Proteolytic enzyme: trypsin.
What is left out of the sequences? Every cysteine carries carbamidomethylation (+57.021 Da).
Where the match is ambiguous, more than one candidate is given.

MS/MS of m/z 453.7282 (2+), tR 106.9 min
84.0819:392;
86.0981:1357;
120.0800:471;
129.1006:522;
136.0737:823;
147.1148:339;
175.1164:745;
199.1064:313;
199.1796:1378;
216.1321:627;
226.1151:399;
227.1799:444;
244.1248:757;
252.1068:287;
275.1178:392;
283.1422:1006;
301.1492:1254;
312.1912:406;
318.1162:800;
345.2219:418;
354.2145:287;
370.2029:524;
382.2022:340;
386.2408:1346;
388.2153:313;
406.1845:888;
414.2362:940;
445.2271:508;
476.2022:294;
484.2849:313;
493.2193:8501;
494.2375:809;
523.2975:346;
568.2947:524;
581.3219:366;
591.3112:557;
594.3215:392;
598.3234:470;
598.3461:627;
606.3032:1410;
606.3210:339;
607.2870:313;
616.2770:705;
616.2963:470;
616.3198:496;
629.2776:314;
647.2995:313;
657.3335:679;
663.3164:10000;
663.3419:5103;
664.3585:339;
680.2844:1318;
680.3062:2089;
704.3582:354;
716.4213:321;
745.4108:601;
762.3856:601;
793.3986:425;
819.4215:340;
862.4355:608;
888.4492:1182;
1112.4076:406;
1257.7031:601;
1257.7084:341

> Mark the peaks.
175.12 is y1, 406.18 is y3, 493.22 is y4, 606.30 is y5, 663.32 is y6, 762.39 is y7, 819.42 is y8, 244.12 is b3, 301.15 is b4, 414.24 is b5, 318.12 is y2-NH3, 226.12 is b3-H2O, 283.14 is b4-H2O, 216.13 is a3, 386.24 is a5, 86.10 is imm(L/I)

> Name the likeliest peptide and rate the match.
SGVGISACR (fairly high, 90%)